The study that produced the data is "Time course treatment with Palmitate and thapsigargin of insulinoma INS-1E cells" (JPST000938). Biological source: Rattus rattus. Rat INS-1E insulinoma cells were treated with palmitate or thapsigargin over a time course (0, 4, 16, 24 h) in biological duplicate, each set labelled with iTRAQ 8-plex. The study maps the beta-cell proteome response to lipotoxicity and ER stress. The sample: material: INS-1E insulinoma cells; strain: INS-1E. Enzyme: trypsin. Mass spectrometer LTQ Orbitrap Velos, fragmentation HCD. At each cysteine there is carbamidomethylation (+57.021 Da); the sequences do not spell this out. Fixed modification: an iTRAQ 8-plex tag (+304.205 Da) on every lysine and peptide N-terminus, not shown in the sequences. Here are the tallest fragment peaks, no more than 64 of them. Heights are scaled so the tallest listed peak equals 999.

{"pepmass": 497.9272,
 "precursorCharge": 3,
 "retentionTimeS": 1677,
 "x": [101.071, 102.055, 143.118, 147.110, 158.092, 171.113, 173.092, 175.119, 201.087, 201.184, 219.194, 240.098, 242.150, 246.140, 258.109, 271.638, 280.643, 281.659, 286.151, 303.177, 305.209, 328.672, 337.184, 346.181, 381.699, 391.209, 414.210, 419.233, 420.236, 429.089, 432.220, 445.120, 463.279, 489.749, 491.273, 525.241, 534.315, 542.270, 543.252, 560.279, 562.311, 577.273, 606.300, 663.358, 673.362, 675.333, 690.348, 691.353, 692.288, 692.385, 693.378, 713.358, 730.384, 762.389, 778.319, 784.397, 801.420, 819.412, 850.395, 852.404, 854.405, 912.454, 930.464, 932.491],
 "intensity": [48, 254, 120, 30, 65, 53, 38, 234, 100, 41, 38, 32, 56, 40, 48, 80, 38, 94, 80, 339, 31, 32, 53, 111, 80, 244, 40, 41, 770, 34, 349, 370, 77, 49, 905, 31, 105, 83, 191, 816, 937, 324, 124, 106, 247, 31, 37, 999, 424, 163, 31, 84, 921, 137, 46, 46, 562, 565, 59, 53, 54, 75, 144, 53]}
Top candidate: DAAEAGLQEQR (very strong, 99%)
Modifications: only the fixed ones; Elemental formula: C54[13C]7H102N19[15N]O23; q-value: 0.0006; Protein: RNA helicase (Dhx58, D3ZD46)
Annotated peaks: 175.119 [y1+]; 303.177 [y2+]; 432.220 [y3+]; 560.279 [y4+]; 280.643 [y4++]; 673.362 [y5+]; 337.184 [y5++]; 730.384 [y6+]; 801.420 [y7+]; 930.464 [y8+]; 420.236 [b1+]; 491.273 [b2+]; 562.311 [b3+]; 691.353 [b4+]; 762.389 [b5+]; 819.412 [b6+]; 932.491 [b7+]; 158.092 [y1-NH3+]; 286.151 [y2-NH3+]; 414.210 [y3-H2O+]; 542.270 [y4-H2O+]; 543.252 [y4-NH3+]; 271.638 [y4-H2O++]; 328.672 [y5-NH3++]; 713.358 [y6-NH3+]; 784.397 [y7-NH3+]; 912.454 [y8-H2O+]; 463.279 [a2+]; 534.315 [a3+]; 663.358 [a4+]; 143.118 [int(GL-CO)]; 171.113 [int(GL)]; 173.092 [int(AE-CO)]; 201.087 [int(AE)]; 240.098 [int(QE-H2O)]; 242.150 [int(LQ)]; 258.109 [int(QE)]; 101.071 [immonium Q]; 102.055 [immonium E]; 305.209 [intact tag]